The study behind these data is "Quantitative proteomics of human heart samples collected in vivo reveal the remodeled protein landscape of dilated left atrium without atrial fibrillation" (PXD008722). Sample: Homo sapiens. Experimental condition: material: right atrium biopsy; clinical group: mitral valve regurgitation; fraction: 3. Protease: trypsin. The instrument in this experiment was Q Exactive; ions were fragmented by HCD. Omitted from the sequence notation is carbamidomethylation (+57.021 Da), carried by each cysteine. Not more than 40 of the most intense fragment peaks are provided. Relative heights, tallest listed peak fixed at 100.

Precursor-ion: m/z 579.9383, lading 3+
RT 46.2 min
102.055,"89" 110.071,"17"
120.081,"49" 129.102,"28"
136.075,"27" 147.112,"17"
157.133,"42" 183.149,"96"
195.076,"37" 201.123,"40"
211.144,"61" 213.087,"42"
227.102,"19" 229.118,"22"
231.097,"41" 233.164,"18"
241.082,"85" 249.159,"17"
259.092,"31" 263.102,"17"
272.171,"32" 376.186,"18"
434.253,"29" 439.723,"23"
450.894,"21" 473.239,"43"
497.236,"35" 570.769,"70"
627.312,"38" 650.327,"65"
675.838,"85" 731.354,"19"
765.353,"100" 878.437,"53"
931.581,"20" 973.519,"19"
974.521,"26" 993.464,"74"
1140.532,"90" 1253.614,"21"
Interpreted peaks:
mz,ion
147.112,y1 +K
434.253,y3 +MR
650.327,y5 +SE
765.353,y6 +D
878.437,y7 +I
439.723,y7(2+)
993.464,y8 +D
497.236,y8(2+)
1140.532,y9 +F
570.769,y9(2+)
1253.614,y10 +L
627.312,y10(2+)
675.838,y11(2+) +P
450.894,y11(3+)
259.092,b2 +EE
129.102,y1-18
731.354,y12-18(2+)
241.082,b2-18
102.055,a1
231.097,a2
183.149,PL-28 internal
201.123,DI-28 internal
211.144,PL internal
227.102,EP internal
229.118,DI internal
263.102,FD internal
376.186,LFD internal
473.239,PLFD internal
120.081,imm. F
Candidates, best first:
- EEEPLFDIDSEMRK, near certain
Modifications: none
Molecular formula: C74H116N18O28S
Bond coverage: 10 of 13
Protein match: Titin (TTN, Q8WZ42)
Observed mass: 1736.793 Da
Residues whose order the peaks leave open: S10-E11, M12-R13